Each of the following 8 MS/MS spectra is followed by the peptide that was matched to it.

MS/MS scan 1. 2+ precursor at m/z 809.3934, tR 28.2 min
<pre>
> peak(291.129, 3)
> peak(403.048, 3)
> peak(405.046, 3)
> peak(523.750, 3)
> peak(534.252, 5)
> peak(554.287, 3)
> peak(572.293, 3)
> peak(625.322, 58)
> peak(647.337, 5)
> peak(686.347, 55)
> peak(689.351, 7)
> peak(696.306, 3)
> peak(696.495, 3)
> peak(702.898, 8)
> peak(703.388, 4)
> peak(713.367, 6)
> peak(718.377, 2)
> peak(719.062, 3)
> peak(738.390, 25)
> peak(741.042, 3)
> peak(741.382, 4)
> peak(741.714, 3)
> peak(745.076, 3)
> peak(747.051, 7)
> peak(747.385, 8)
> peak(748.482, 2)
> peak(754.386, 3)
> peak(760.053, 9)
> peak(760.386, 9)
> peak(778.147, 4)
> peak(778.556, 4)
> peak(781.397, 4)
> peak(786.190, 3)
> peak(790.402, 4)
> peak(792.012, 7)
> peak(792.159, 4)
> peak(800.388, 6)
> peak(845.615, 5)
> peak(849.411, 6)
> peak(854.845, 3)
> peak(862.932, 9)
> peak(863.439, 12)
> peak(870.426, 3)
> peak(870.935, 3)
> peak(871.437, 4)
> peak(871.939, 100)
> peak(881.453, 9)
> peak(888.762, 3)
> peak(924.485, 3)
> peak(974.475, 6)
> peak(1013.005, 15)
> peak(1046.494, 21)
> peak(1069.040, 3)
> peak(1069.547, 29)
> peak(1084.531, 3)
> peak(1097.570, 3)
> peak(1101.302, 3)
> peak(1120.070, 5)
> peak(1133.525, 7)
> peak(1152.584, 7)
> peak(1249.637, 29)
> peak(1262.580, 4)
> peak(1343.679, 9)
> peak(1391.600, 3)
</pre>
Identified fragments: y4 at 534.252, y5 +L at 647.337, y6 +A at 718.377, y9 +PC[+57.0215]A at 1046.494, y9++ at 523.750, y10 +S at 1133.525, y12 +EE at 1391.600, y12++ at 696.306, b5 at 572.293, b10 at 1084.531, b5-H2O at 554.287, parent-H2O++ at 800.388
ID: LIEESPC[+57.0215]AALTEER - 0.90
Modifications: carbamidomethylation on C7
Theoretical neutral mass: 1616.7716 Da
Mass error: +0.4 ppm
Matched intensity: 11%
Cleavages seen: 6 of 13
Observed mass: 1616.772 Da
Order taken from the database: P6-A8, T11-R14

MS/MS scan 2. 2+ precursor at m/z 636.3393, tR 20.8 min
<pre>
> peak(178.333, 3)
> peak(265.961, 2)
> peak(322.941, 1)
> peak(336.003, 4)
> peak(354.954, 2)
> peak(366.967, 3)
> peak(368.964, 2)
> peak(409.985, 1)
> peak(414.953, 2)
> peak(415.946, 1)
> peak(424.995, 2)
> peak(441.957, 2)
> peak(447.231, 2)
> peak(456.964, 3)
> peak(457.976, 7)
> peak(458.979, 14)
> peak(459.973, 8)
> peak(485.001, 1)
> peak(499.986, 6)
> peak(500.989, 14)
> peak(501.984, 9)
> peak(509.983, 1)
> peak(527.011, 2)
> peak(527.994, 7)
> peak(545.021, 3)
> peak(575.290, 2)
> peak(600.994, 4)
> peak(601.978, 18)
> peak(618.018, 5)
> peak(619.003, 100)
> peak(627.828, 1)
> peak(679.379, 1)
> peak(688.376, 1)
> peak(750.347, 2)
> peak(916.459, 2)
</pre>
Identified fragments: y4 at 447.231, y5 +Q at 575.290, y6 +I at 688.376, y8 +NN at 916.459, b6-H2O at 679.379, parent-NH3++ at 627.828
ID: ELINNIQSGQR - 0.90
Modifications: none
Theoretical neutral mass: 1270.6630 Da
Mass error: +0.9 ppm
Matched intensity: 4%
Cleavages seen: 4 of 10
Protein's organism: Staphylococcus aureus
Observed mass: 1270.664 Da
Order taken from the database: E1-I3, S8-R11

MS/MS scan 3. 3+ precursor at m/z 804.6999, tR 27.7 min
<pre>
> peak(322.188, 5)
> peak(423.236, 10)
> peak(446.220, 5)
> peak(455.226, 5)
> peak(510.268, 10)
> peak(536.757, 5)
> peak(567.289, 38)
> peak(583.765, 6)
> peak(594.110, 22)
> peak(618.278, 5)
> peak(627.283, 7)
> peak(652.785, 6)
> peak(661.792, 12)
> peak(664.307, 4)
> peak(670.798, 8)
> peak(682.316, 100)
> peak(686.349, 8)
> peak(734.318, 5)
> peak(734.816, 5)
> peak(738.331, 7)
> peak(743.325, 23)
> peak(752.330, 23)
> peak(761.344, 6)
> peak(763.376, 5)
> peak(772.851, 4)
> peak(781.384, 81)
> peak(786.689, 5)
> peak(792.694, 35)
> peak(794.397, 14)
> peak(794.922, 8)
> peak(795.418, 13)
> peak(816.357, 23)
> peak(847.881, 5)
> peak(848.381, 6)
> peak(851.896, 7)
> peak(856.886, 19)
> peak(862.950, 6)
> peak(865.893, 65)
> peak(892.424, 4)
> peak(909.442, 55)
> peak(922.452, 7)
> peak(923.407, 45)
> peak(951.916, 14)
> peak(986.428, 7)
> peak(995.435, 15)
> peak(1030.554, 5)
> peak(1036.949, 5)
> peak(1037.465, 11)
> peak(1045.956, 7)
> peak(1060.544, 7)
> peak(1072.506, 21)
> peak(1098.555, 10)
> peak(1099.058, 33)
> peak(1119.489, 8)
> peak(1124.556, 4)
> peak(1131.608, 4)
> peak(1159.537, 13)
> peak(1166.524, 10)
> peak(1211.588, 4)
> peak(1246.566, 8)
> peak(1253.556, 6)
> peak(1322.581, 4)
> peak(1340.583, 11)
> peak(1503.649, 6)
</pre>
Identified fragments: y2 +FR at 322.188, y3 +T at 423.236, y4 +S at 510.268, y5 +G at 567.289, y6 +D at 682.316, y7 +V at 781.384, y8 +Q at 909.442, y8++ at 455.226, y9 +Y at 1072.506, y9++ at 536.757, y10 +S at 1159.537, y11 +S at 1246.566, b7 at 794.397, b8 +Q at 922.452, b10 +DE at 1166.524, b10++ at 583.765, b11 +S at 1253.556, b11++ at 627.283, b12 +S at 1340.583, b12++ at 670.798, b13 +Y at 1503.649, b13++ at 752.330, b14++ +Q at 816.357, b15++ +V at 865.893, b16++ +D at 923.407, b17++ +G at 951.916, b18++ +S at 995.435, b19++ +T at 1045.956, b20++ +F at 1119.489, y6-H2O at 664.307, y7-H2O at 763.376, y8-NH3 at 892.424, y8-H2O++ at 446.220, b11-H2O++ at 618.278, b12-H2O at 1322.581, b12-H2O++ at 661.792, b13-H2O++ at 743.325, b15-H2O++ at 856.886, b18-H2O++ at 986.428, b19-H2O++ at 1036.949
ID: WATNHAIQDESSYQVDGSTFR - 0.99
Modifications: none
Theoretical neutral mass: 2411.0778 Da
Mass error: +0.0 ppm
Matched intensity: 76%
Cleavages seen: 13 of 20
Observed mass: 2411.078 Da
Order taken from the database: W1-I7, D9-E10

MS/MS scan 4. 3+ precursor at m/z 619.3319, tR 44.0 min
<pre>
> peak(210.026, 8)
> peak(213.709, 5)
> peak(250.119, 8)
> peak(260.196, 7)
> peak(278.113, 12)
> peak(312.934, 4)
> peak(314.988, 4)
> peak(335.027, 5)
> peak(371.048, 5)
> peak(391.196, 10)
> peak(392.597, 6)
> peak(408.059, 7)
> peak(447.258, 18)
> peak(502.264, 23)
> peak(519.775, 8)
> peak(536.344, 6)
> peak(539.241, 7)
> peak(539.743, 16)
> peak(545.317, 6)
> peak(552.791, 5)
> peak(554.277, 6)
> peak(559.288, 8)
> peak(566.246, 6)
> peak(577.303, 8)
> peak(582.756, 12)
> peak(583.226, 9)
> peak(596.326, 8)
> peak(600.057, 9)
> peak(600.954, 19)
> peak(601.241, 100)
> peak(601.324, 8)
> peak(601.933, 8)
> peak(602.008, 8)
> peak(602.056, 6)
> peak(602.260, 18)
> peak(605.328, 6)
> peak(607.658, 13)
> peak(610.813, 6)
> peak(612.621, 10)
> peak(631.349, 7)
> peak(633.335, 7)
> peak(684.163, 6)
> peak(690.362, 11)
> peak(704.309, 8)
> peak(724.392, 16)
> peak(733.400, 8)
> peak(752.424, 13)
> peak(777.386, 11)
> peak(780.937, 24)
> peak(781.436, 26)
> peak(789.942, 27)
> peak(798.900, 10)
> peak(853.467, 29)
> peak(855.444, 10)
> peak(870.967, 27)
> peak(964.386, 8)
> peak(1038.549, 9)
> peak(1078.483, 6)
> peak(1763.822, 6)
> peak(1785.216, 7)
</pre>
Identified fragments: y2 +LK at 260.196, y4 +YL at 536.344, y6 +ES at 752.424, y7 +T at 853.467, y9 +NA at 1038.549, y9++ at 519.775, y14++ at 733.400, y15++ +L at 789.942, b2 +NY at 278.113, b3 +L at 391.196, b5 +SV at 577.303, y12-H2O++ at 631.349, y14-H2O++ at 724.392, y15-H2O++ at 780.937, y15-NH3++ at 781.436, b5-H2O at 559.288, a2 at 250.119
ID: NYLSVAGLNATESYLLK - 0.99
Modifications: none
Theoretical neutral mass: 1854.9727 Da
Mass error: +0.6 ppm
Matched intensity: 32%
Cleavages seen: 8 of 16
Observed mass: 1854.974 Da
Order taken from the database: N1-Y2, S4-V5, A6-L8, N9-A10, E12-S13, Y14-L15, L16-K17

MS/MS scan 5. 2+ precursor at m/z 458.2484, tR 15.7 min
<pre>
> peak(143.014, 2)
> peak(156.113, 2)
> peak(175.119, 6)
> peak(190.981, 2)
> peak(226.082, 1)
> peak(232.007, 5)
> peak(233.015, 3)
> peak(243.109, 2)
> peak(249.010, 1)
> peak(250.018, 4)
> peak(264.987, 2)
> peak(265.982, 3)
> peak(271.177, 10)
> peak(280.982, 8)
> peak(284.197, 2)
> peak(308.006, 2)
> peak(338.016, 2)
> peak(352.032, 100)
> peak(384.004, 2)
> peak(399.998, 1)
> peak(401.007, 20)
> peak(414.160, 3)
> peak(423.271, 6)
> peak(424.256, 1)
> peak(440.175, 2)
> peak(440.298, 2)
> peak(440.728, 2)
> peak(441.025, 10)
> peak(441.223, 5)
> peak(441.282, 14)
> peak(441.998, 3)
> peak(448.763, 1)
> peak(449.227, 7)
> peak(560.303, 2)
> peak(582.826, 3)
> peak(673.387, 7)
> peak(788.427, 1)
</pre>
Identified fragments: y5 at 560.303, y6 +L at 673.387, b2 +NQ at 243.109, b2-NH3 at 226.082
ID: NQLNDIAK - 0.90
Modifications: none
Theoretical neutral mass: 914.4821 Da
Mass error: +0.1 ppm
Matched intensity: 5%
Cleavages seen: 2 of 7
Observed mass: 914.482 Da
Order taken from the database: N1-Q2, N4-K8

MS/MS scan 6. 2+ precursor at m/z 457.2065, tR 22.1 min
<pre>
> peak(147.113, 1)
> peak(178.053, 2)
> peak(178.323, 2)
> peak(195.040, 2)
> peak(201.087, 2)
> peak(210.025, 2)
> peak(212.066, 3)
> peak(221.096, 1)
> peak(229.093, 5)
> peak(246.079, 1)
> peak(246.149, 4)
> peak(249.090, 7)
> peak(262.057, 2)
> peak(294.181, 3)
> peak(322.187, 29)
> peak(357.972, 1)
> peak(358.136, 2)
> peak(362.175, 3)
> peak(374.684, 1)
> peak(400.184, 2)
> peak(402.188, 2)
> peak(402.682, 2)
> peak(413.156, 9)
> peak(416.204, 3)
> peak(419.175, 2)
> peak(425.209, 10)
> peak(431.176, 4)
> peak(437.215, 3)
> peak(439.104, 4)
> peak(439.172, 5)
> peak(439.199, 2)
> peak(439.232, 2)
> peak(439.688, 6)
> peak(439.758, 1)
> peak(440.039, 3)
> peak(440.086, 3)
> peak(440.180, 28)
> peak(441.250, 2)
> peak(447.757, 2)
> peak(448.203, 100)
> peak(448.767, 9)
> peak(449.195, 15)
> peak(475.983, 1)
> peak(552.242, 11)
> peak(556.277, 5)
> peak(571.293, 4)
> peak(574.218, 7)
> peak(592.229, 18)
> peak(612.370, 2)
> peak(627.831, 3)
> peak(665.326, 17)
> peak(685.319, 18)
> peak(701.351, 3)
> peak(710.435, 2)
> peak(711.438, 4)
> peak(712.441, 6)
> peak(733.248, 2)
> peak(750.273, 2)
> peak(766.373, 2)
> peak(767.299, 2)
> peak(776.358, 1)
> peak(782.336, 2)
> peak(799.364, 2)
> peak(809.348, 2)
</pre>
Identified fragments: y1 +K at 147.113, y2 +F at 294.181, y3 +F at 441.250, y4 +D at 556.277, y5 +E at 685.319, y6 +N at 799.364, y6++ at 400.184, b2 +NN at 229.093, b3 +E at 358.136, b6 +DFF at 767.299, y6-NH3 at 782.336, b2-NH3 at 212.066, b6-NH3 at 750.273, parent-H2O++ at 448.203
ID: NNEDFFK - 0.99
Modifications: none
Theoretical neutral mass: 912.3977 Da
Mass error: +0.8 ppm
Matched intensity: 36%
Cleavages seen: 6 of 6
Observed mass: 912.398 Da
Order taken from the database: none

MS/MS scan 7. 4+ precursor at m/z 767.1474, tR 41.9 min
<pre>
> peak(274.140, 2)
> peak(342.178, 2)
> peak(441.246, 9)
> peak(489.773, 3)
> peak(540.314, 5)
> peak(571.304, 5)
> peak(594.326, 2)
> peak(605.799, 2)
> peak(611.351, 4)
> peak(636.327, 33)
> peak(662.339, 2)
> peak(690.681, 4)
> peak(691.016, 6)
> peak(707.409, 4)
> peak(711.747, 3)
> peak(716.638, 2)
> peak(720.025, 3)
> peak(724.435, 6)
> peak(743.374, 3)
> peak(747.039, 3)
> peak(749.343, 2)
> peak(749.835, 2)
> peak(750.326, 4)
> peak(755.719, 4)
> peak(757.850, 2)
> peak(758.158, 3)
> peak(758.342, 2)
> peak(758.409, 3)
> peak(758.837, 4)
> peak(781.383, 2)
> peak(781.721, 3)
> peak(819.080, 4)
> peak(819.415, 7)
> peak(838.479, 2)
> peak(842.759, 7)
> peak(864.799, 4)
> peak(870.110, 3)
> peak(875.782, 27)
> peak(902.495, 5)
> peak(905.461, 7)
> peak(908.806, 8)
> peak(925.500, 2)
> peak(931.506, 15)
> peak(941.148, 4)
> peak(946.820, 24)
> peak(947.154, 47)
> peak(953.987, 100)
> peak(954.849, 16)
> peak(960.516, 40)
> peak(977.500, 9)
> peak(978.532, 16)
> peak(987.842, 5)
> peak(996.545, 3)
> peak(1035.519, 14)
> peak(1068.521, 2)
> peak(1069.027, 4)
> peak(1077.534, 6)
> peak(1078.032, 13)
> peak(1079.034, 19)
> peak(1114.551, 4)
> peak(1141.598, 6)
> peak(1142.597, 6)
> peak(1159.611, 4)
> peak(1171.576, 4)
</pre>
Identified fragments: y16++ at 905.461, y17++ +P at 953.987, y17+++ at 636.327, y18++ +Y at 1035.519, y18+++ at 690.681, y19++ +S at 1079.034, y20++ +A at 1114.551, y20+++ at 743.374, y21++ +N at 1171.576, y21+++ at 781.383, y22+++ +I at 819.080, y23+++ +A at 842.759, y24+++ +V at 875.782, y25+++ +V at 908.806, y26+++ +N at 946.820, b3 +NLN at 342.178, b4 +V at 441.246, b5 +V at 540.314, b6 +A at 611.351, b7 +I at 724.435, b8 +N at 838.479, b10 +AS at 996.545, b11 +Y at 1159.611, b6-NH3 at 594.326, b7-NH3 at 707.409, b10-H2O at 978.532, b11-H2O at 1141.598, y18+++ isotope at 691.016, y21+++ isotope at 781.721, y22+++ isotope at 819.415, y26+++ isotope at 947.154, b11-H2O isotope at 1142.597
ID: NLNVVAINASYPPETIAHLINYDTTHGK - 0.90
Modifications: none
Theoretical neutral mass: 3064.5618 Da
Mass error: -0.4 ppm
Matched intensity: 69%
Cleavages seen: 11 of 27
Protein's organism: Staphylococcus aureus
Observed mass: 3064.560 Da
Order taken from the database: N1-L2, P13-K28

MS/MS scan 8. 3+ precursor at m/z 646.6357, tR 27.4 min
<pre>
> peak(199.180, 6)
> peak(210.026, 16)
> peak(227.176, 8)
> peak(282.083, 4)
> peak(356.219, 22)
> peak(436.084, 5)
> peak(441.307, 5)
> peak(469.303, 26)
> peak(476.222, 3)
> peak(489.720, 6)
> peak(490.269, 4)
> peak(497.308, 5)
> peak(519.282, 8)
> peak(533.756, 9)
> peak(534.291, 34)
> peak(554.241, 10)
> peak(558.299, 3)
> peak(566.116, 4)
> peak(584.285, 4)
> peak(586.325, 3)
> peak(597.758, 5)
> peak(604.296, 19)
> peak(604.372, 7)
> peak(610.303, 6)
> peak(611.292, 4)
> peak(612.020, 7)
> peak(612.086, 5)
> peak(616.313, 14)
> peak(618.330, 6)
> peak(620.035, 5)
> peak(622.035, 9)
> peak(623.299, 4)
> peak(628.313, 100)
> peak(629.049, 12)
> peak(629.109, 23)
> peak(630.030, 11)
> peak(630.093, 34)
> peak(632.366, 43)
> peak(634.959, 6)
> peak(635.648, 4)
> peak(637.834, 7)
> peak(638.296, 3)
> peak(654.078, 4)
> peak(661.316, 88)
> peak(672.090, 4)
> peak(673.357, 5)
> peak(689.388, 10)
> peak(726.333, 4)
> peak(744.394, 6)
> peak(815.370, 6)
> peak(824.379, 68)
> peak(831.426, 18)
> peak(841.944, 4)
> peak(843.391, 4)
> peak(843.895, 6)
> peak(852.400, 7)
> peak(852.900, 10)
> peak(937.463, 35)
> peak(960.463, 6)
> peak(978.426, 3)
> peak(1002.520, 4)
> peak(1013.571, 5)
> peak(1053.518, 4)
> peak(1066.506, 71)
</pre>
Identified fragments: y4 at 586.325, y5 +S at 673.357, y6 +A at 744.394, y7 +S at 831.426, y8 +E at 960.463, y14++ at 852.400, b7 at 815.370, b8 +Y at 978.426, b8++ at 489.720, b9++ +E at 554.241, b10++ +S at 597.758, y14-H2O++ at 843.391, y14-NH3++ at 843.895, y14++ isotope at 852.900
ID: SFIEHSNYESASYLYK - 0.90
Modifications: none
Theoretical neutral mass: 1936.8843 Da
Mass error: +0.5 ppm
Matched intensity: 11%
Cleavages seen: 7 of 15
Observed mass: 1936.885 Da
Order taken from the database: S1-F2, I3-N7, Y13-K16

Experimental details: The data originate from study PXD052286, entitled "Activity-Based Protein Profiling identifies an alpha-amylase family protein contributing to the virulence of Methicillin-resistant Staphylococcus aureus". Origin (species): Staphylococcus aureus. Activity-based protein profiling was used to find active retaining glycosidases in methicillin-resistant Staphylococcus aureus as possible drug targets. Live USA300 JE2 cells were labelled with a cocktail of three biotinylated glycosidase probes or with DMSO vehicle, in three biological replicates, and the probe-bound proteins were enriched on streptavidin and identified by LC-MS/MS. Candidate enzymes were then tested by CRISPRi silencing for growth, biofilm formation and virulence. Proteins were subjected to digestion with trypsin. Mass spectrometer LTQ Orbitrap, fragmentation CID.